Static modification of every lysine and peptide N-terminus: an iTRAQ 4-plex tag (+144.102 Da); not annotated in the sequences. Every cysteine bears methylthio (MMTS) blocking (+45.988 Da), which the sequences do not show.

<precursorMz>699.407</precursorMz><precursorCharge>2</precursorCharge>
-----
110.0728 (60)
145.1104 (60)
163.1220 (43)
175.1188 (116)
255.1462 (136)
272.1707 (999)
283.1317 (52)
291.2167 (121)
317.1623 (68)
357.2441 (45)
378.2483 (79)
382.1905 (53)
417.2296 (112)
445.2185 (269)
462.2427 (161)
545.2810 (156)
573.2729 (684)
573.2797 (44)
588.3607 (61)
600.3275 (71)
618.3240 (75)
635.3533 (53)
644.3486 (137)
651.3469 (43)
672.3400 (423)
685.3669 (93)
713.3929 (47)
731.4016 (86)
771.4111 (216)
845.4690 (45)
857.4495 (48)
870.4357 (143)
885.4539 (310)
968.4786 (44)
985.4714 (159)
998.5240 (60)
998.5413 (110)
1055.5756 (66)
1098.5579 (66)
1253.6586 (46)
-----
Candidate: SEGIPAALSRPR
How sure: low
Observed mass: 1396.799 Da
Ions assigned:
m/z 145.1104: whole tag
m/z 175.1188: y(1)
m/z 255.1462: y(2)-NH3
m/z 272.1707: y(2)

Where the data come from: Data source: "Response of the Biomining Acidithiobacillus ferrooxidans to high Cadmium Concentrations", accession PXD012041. Organism(s): Acidithiobacillus ferrooxidans ATCC 53993. Experimental condition: strain: ATCC 53993; material: cells; itraq mix: control (114), adapted to 100 mM CdSO4 (115), 60 min shock in 75 mM CdSO4 (116). Peptides were generated by digestion with trypsin. The data come from TripleTOF 5600.